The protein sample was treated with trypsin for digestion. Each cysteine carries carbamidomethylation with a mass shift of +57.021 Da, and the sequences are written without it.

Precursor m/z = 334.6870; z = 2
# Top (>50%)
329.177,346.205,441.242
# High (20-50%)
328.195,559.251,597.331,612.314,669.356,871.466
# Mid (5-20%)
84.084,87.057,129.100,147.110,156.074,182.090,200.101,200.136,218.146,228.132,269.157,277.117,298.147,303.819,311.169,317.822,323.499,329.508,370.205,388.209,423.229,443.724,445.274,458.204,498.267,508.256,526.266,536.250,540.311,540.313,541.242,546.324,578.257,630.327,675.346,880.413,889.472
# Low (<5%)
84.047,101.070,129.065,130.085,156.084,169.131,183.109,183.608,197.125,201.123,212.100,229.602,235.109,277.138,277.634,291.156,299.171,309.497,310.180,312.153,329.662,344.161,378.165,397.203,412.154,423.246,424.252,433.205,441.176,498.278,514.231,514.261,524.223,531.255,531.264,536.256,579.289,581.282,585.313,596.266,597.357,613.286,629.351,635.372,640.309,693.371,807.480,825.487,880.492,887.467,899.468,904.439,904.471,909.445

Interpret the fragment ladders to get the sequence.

Charge 2+ and m/z 334.6870 put the neutral mass of the precursor at 667.359 Da.

y series from the C-terminal end, starting value H2O + H+ (19.018):
y1 156.074: +137.056 = H
y2 269.157: +113.083 = L/I
y3 370.205: +101.048 = T
y4 441.242: +71.037 = A
y5 540.313: +99.071 = V
y6 597.331: +57.018 = G
Intact peptide (MH+) less the final y ion: 71.04 = A

b ladder from the N-terminus, baseline proton = 1.007:
b(n) 129.065: +128.058 = perhaps Q, or A + G (order unknown)
b(n) 228.132: +99.067 = V
b(n) 299.171: +71.039 = A
(MH+ - H2O) less the final b ion: 351.19 = unidentified residues

With a calculated mass of 667.365 Da, AGVATIH is the matched peptide. These steps cannot tell L from I.

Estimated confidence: firm, 99%
Marked peaks: 156.074 [y1], 269.157 [y2], 370.205 [y3], 441.242 [y4], 540.313 [y5], 597.331 [y6], 129.065 [b2], 228.132 [b3], 299.171 [b4], 423.229 [y4-H2O], 101.070 [a2], 200.136 [a3]